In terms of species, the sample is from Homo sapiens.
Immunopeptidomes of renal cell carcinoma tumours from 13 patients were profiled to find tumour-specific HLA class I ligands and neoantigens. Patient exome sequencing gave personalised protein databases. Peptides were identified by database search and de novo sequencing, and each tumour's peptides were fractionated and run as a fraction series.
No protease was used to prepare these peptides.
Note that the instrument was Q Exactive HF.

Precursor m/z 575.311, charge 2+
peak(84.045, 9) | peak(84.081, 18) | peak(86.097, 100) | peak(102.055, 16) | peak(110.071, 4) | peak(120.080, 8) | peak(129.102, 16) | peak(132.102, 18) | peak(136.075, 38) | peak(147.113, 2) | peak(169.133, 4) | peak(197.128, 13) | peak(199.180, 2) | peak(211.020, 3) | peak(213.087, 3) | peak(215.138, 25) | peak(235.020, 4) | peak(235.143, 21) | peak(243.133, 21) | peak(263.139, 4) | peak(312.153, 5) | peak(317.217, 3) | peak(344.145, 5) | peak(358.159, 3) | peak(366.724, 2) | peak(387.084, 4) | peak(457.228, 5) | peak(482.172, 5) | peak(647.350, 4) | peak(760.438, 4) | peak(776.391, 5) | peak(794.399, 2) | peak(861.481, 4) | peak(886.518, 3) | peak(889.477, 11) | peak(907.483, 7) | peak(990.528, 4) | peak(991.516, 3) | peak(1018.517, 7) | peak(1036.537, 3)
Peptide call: LELRTFEEL
Match confidence: 0.99
Other possibilities: none in contention
Modified residues: none
Formula: C52H84N12O17
Bonds covered: 6 of 8
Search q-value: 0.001
Observed mass: 1148.607 Da
Ions assigned:
peak(84.045, 9) immonium E-H2O | peak(84.081, 18) ? | peak(86.097, 100) immonium L/I | peak(102.055, 16) immonium E | peak(110.071, 4) ? | peak(120.080, 8) immonium F | peak(129.102, 16) ? | peak(132.102, 18) y1 | peak(136.075, 38) ? | peak(147.113, 2) ? | peak(169.133, 4) ? | peak(197.128, 13) ? | peak(199.180, 2) ? | peak(211.020, 3) ? | peak(213.087, 3) ? | peak(215.138, 25) a2 | peak(235.020, 4) ? | peak(235.143, 21) ? | peak(243.133, 21) b2 | peak(263.139, 4) ? | peak(312.153, 5) ? | peak(317.217, 3) ? | peak(344.145, 5) ? | peak(358.159, 3) ? | peak(366.724, 2) ? | peak(387.084, 4) ? | peak(457.228, 5) ? | peak(482.172, 5) ? | peak(647.350, 4) ? | peak(760.438, 4) b6 | peak(776.391, 5) y6-H2O | peak(794.399, 2) y6 | peak(861.481, 4) a7 | peak(886.518, 3) ? | peak(889.477, 11) b7 | peak(907.483, 7) y7 | peak(990.528, 4) a8 | peak(991.516, 3) ? | peak(1018.517, 7) b8 | peak(1036.537, 3) y8